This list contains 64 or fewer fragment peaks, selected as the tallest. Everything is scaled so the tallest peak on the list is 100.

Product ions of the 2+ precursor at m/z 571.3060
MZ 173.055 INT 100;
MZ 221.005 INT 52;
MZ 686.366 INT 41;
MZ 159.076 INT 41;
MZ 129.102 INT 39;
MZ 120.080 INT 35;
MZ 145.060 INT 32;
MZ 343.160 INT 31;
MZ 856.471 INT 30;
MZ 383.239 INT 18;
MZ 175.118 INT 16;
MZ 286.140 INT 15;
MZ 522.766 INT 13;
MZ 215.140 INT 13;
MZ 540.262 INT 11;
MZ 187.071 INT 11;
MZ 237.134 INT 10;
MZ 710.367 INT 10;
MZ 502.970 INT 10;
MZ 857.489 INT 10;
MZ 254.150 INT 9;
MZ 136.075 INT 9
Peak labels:
173.055,b1
686.366,y6
129.102,y1-H2O
145.060,a1
343.160,b3
856.471,y8
383.239,y3
286.140,b2
215.140,int. IT
237.134,int. HV
Ranking:
* [Carbamyl]-ELGITAMHVK - 90%
Mods: carbamylation on the N-terminus; Molecular formula: C49H84N14O15S; Share of listed intensity explained: 59%; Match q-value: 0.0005; Residues whose order the peaks leave open: T5-M7, H8-K10

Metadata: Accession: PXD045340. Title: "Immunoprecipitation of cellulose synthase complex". The origin of the sample is Arabidopsis thaliana. Conditions of this sample: material: seedlings; genotype: expressing LTi6b-GFP; treatment: control bait LTi6b-GFP; time: 10 days old; extract: GFP-Trap immunoprecipitation, on-bead trypsin digest. Protease for the digest: trypsin. Spectra from Q Exactive, fragmentation method HCD.